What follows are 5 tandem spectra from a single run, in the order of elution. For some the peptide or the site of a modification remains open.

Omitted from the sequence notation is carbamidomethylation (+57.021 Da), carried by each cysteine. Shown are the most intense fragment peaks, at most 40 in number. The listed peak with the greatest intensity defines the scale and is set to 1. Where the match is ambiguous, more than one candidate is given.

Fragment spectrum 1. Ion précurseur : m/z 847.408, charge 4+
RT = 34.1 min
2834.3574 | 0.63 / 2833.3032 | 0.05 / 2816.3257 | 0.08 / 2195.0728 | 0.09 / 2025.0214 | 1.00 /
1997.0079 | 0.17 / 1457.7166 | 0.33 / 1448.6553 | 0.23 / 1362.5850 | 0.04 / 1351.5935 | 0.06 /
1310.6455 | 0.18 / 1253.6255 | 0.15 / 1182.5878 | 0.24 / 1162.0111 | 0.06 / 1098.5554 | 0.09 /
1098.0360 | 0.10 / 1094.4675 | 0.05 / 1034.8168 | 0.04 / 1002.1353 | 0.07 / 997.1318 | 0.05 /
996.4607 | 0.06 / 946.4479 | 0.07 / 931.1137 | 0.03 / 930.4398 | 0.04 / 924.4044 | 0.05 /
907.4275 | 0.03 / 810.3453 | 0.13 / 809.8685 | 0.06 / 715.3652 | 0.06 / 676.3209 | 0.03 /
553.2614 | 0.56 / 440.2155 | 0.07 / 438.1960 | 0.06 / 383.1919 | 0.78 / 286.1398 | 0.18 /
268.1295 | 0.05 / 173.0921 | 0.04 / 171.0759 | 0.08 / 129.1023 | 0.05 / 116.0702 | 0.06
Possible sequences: not identified

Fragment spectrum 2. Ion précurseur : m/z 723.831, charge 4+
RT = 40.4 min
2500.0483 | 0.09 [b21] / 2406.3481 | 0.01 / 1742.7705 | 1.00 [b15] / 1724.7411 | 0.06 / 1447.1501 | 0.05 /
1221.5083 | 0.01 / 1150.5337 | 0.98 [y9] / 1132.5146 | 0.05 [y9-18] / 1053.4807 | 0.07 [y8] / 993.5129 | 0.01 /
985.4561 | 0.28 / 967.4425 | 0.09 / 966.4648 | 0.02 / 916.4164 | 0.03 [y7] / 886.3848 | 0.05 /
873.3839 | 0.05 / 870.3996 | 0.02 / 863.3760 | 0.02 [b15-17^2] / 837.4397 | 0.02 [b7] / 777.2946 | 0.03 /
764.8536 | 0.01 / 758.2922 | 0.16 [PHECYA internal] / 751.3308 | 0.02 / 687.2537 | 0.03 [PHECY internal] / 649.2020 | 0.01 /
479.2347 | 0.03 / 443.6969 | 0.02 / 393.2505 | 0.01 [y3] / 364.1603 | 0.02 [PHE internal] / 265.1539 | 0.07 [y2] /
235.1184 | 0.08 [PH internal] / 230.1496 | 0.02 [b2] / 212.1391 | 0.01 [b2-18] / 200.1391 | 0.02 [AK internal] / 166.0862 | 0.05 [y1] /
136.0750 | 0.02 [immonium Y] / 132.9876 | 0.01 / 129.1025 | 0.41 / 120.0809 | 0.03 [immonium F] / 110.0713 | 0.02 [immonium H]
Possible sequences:
* KTYETTLEKCCAAADPHECYAKVF - probable

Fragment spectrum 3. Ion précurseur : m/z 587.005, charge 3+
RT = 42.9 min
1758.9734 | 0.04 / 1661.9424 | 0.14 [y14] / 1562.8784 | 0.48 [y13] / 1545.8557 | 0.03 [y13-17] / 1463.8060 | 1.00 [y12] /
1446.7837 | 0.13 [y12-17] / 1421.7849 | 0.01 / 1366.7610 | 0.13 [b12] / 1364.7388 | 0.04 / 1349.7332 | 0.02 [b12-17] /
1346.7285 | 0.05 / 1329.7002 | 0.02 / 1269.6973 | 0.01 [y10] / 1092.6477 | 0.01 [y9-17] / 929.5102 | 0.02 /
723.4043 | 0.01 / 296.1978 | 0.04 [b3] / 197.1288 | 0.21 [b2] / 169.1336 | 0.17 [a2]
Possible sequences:
* PVVPPCPGRIRHFKV - probable

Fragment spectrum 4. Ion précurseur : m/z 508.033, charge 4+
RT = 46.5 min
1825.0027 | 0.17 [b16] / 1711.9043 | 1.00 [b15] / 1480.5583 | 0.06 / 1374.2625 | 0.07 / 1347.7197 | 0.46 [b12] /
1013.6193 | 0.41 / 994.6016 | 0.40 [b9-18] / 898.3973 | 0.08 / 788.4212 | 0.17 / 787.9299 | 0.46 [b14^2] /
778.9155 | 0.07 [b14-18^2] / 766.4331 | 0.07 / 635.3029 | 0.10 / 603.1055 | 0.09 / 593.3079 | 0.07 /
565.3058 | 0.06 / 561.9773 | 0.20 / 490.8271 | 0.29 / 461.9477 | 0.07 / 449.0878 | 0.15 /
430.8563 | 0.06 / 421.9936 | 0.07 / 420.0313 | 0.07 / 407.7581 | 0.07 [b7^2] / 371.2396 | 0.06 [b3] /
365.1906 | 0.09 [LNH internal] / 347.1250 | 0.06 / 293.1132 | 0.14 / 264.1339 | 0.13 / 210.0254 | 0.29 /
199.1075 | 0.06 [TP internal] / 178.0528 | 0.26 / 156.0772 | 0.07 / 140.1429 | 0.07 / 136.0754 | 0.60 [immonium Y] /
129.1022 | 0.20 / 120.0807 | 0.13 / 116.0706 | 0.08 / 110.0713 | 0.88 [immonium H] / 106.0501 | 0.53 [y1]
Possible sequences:
* RTLKLTTPTYGDLNHLVS - probable

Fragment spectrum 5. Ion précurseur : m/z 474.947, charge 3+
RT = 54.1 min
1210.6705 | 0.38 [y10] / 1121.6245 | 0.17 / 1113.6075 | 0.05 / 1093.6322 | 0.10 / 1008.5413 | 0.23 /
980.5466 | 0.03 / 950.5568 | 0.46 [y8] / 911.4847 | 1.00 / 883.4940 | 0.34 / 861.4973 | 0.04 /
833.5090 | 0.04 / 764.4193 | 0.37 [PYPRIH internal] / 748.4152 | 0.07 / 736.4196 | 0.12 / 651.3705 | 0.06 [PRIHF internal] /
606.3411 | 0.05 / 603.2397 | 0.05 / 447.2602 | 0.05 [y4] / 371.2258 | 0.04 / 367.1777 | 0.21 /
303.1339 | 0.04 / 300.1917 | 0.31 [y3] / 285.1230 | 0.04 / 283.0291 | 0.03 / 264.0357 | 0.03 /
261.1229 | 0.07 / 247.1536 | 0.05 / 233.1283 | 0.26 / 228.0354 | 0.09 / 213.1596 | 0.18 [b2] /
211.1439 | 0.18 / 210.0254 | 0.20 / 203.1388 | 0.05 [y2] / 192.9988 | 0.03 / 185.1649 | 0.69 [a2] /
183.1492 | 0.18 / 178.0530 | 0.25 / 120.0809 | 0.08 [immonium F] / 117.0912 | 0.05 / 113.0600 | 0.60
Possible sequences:
* LVPYPRIHFPLA - confident

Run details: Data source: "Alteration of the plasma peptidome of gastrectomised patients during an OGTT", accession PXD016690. The sample was sourced from Homo sapiens. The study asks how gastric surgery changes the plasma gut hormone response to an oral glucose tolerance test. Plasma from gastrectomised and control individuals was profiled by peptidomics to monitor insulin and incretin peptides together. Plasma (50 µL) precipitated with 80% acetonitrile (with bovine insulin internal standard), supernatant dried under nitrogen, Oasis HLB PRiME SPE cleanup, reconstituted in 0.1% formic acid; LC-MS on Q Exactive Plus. Recorded for this sample: material: blood plasma; extract: acetonitrile precipitation and HLB solid-phase extraction (peptides). There was no protease digestion in this experiment.